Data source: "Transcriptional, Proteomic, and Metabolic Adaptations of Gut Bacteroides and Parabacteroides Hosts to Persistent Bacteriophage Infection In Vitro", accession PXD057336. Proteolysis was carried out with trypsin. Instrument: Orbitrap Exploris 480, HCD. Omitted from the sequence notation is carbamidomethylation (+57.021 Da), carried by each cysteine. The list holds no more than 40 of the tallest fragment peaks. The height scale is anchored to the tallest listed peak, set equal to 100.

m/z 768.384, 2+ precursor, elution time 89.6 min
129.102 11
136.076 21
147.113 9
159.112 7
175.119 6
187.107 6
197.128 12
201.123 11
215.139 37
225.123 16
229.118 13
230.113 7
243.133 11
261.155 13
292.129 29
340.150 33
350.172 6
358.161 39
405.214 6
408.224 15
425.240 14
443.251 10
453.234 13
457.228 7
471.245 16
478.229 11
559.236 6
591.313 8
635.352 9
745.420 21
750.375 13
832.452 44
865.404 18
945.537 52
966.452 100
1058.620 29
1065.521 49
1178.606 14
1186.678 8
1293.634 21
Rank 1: ELDLVTDDNLFNK
Confidence: confident
Chemical formula: C67H106N16O25 | Theoretical neutral mass: 1534.7515 Da | Intensity explained: 61% | Backbone bonds with an ion: 10 of 12 | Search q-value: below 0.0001
Annotated peaks: 147.11 [y1], 261.16 [y2], 408.22 [y3], 635.35 [y5], 750.38 [y6], 865.40 [y7], 966.45 [y8], 1065.52 [y9], 1178.61 [y10], 1293.63 [y11], 243.13 [b2], 358.16 [b3], 471.25 [b4], 129.10 [y1-18], 225.12 [b2-18], 340.15 [b3-18], 453.23 [b4-18], 215.14 [a2], 443.25 [a4], 201.12 [VT internal], 229.12 [LD internal]
Probably co-isolated: SVYQIISGGTELIR, charge 2, m/z 768.42; its peaks: 175.12 [y1], 187.11 [b2], 350.17 [b3], 478.23 [b4], 591.31 [b5], 745.42 [y7], 832.45 [y8], 945.54 [y9], 1058.62 [y10], 1186.68 [y11]